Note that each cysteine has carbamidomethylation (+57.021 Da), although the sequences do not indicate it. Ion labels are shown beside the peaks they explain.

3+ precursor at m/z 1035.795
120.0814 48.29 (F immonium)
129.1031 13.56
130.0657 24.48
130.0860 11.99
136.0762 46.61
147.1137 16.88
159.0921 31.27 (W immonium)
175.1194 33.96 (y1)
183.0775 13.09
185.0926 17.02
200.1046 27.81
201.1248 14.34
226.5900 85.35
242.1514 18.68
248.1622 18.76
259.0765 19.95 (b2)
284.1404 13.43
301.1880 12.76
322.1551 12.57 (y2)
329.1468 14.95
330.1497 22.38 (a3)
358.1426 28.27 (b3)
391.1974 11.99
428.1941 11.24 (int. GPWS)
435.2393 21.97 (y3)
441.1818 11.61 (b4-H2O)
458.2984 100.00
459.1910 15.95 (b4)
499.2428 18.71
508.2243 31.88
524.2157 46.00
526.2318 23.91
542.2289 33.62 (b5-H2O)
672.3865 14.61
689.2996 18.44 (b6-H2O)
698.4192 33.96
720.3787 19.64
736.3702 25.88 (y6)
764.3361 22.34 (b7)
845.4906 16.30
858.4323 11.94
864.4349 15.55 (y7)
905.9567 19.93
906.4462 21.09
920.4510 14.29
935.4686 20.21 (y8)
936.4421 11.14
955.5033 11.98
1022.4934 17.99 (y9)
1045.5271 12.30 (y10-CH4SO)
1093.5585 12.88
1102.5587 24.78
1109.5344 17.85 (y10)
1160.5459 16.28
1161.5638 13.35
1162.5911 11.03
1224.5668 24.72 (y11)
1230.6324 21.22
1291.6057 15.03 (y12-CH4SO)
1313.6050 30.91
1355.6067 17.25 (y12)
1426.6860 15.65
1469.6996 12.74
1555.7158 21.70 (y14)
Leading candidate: [-17.0265]-QM[+15.9949]VTTFGMSDIGPWSLMDSSAQSDVIM[+15.9949]R (very high)
PTMs: cyclisation to pyroglutamate on the N-terminus, oxidation on M2 and oxidation on M27 | Monoisotopic mass: 3104.3599 Da | Matched intensity: 36% | Cleavages seen: 15 of 27 | Order not fixed by the main ion series: Q1-M2, T5-G7, M8-W14, S15-L16, S23-V25

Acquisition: The analysed material came from Arabidopsis thaliana. Experimental condition: strain: Col-0; genotype: wild type; treatment: 15N metabolic labelling. Cleaved with trypsin. The fragmentation method was HCD, and the measurements were made on Orbitrap Exploris 240.